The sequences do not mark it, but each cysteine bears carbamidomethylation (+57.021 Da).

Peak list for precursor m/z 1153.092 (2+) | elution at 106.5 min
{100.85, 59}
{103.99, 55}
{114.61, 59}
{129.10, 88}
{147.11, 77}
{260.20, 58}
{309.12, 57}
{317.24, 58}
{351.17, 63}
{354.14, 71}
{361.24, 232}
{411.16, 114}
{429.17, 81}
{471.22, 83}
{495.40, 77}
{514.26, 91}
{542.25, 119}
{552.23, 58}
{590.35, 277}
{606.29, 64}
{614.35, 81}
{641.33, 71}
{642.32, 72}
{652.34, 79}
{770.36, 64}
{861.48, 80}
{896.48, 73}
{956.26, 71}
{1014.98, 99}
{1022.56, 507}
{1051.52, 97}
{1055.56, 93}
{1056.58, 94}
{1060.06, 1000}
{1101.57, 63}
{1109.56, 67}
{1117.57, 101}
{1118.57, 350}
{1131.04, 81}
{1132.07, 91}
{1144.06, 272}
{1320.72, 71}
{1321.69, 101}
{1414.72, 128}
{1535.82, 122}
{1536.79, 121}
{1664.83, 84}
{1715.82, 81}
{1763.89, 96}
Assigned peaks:
147.11 y1
260.20 y2
361.24 y3
590.35 y5
861.48 y7
1320.72 y12
1535.82 y14
1664.83 y15
1763.89 y16
1060.06 y21(2+)
1117.57 y22(2+)
429.17 b6
542.25 b7
641.33 b8
770.36 b9
1715.82 b18
129.10 y1-18
652.34 y12-17(2+)
1051.52 y21-17(2+)
411.16 b6-18
1014.98 b21-17(2+)
514.26 a7
1144.06 prec-18(2+)
Candidates:
1. AN[Deamidated]GGGALVENTTTGISRDTQTLK [99%]
Share of listed intensity explained: 56%
Cleavages seen: 12 of 22
Precursor neutral mass: 2304.169 Da
Residues the ladder does not order: G3-A6, N10-T11, T12-S16, R17-D18, T19-Q20

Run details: The sample originates from Homo sapiens. Recorded for this sample: method: Q Exactive, LC-MS/MS. Digested with trypsin. Fragmentation: HCD.